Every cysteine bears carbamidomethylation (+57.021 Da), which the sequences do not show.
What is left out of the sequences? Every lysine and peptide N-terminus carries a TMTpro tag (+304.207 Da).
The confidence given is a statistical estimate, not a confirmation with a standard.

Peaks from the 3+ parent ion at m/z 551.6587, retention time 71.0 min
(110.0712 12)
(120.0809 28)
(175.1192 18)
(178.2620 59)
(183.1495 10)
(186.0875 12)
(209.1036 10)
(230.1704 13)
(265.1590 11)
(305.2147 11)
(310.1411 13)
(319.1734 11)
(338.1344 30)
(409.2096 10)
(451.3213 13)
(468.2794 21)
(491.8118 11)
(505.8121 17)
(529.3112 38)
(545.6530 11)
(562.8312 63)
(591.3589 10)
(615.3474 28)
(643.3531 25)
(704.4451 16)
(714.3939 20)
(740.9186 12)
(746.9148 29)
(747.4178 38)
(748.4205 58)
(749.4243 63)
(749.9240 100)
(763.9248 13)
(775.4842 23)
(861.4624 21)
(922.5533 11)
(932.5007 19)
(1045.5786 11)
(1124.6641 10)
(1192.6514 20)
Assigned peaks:
m/z 175.1192: y1 +R
m/z 319.1734: y3 +SG
m/z 529.3112: y5 +PL
m/z 265.1590: y5 2+
m/z 643.3531: y6 +N
m/z 714.3939: y7 +A
m/z 861.4624: y8 +F
m/z 932.5007: y9 +A
m/z 1045.5786: y10 +L
m/z 1192.6514: y11 +F
m/z 505.8121: b6 2+
m/z 1124.6641: b7 +N
m/z 562.8312: b7 2+
m/z 591.3589: b2-NH3
m/z 704.4451: b3-NH3
m/z 775.4842: b4-NH3
m/z 922.5533: b5-NH3
m/z 545.6530: precursor-H2O 3+
m/z 186.0875: int AN
m/z 120.0809: F immonium
m/z 305.2147: intact tag
Sequence: RFLAFANPLSGR
Confidence: confident
Precursor error: +3.6 ppm | Share of listed intensity explained: 43% | Backbone bonds with an ion: 9 of 11 | Source protein: Myozenin-2 (Myoz2, Q9JJW5) | Order taken from the database: P8-L9, S10-G11

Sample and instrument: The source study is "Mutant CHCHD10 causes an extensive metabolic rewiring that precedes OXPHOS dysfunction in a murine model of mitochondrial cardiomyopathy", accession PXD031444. The origin of the sample is Mus musculus. The sample: material: heart. Proteins were subjected to digestion with trypsin. For these measurements the instrument was Orbitrap Fusion Lumos and fragmentation was done by HCD.